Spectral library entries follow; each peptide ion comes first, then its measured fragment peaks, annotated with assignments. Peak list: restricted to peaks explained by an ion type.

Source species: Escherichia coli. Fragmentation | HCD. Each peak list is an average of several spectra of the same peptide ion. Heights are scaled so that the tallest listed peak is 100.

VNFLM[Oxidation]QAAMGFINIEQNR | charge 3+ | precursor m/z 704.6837
ion 175.119: 42 [y1]
ion 214.119: 21 [b2]
ion 357.177: 16 [internal NIE]
ion 361.188: 11 [b3]
ion 417.220: 22 [y3]
ion 546.263: 59 [y4]
ion 659.350: 35 [y5]
ion 749.359: 10 [b6]
ion 756.367: 20 [y6-NH3]
ion 773.391: 100 [y6]
ion 820.402: 11 [b7]
ion 874.409: 10 [b8-NH3]
ion 886.476: 30 [y7]
ion 891.441: 14 [b8]
ion 1033.535: 10 [y8]
ion 1079.500: 13 [b10]
ion 1090.560: 23 [y9]
ion 1221.604: 10 [y10]
Match confidence: almost certain